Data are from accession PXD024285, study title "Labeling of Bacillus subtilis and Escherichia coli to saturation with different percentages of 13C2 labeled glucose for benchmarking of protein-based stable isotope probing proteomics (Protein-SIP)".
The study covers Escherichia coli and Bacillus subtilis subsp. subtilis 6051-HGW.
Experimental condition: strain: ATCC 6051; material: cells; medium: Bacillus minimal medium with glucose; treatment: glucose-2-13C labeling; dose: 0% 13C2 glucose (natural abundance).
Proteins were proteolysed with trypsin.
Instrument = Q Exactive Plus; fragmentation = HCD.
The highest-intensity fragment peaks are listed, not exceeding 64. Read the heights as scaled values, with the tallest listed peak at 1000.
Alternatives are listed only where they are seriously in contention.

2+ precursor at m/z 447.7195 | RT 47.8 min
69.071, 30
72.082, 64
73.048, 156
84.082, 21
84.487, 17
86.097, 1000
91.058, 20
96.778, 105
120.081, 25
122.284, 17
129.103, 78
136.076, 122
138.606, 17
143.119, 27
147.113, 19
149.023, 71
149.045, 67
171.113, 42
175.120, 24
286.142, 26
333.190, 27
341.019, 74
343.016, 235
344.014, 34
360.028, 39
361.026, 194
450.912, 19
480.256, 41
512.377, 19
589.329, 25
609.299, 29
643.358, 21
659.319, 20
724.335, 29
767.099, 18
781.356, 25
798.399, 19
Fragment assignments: 86.097 (imm L/I); 120.081 (imm F); 143.119 (a2); 171.113 (b2); 175.120 (y1); 286.142 (b3); 333.190 (y3); 480.256 (y4); 609.299 (y5); 724.335 (y6); 781.356 (y7)
Candidate sequences:
1. IGDEFASR [high]
Error: +0.2 ppm
Share of listed intensity explained: 46%
Backbone bonds with an ion: 6 of 7
Source protein: Xanthine phosphoribosyltransferase (xpt, P42085)
Position in protein: 38-45
Organism: Bacillus subtilis
Measured neutral mass: 893.424 Da